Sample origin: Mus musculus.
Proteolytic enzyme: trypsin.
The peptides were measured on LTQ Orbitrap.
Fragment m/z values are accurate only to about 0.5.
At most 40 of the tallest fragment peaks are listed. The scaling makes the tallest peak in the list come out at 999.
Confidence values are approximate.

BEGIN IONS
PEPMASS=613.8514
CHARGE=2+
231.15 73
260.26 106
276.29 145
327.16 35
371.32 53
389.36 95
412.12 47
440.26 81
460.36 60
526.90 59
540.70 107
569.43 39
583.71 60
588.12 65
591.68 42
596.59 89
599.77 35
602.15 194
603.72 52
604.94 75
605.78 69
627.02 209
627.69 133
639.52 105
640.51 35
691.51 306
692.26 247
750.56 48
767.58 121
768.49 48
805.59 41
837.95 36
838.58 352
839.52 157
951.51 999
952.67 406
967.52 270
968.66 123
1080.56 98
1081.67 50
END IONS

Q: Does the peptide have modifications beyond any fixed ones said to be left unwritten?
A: No.

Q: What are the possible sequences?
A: FKLAQSYELK
Match probability: 99%
Could also be: none close

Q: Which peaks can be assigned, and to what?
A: 951.51 (y8), 952.67 (y8 isotope), 838.58 (y7), 967.52 (b8), 839.52 (y7 isotope), 276.29 (b2), 968.66 (b8 isotope), 767.58 (y6), 540.70 (y9(2+)), 260.26 (y2), 639.52 (y5), 1080.56 (b9), 389.36 (y3 or b3), 604.94 (parent-H2O(2+)), 460.36 (b4), 1081.67 (b9 isotope), 750.56 (y6-NH3), 768.49 (y6 isotope), 640.51 (y5 isotope)

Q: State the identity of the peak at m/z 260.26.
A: m/z 260.26 is identified as y2, representing the last 2 residues (LK), charge 1+.

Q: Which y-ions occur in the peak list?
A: y2, y5, y6, y7, y8 and y9.

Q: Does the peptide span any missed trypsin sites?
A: Missed cleavages: 1; C-terminal to K2.

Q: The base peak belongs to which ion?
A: m/z 951.51 is due to y8, that is, the last 8 residues (LAQSYELK), charge 1+.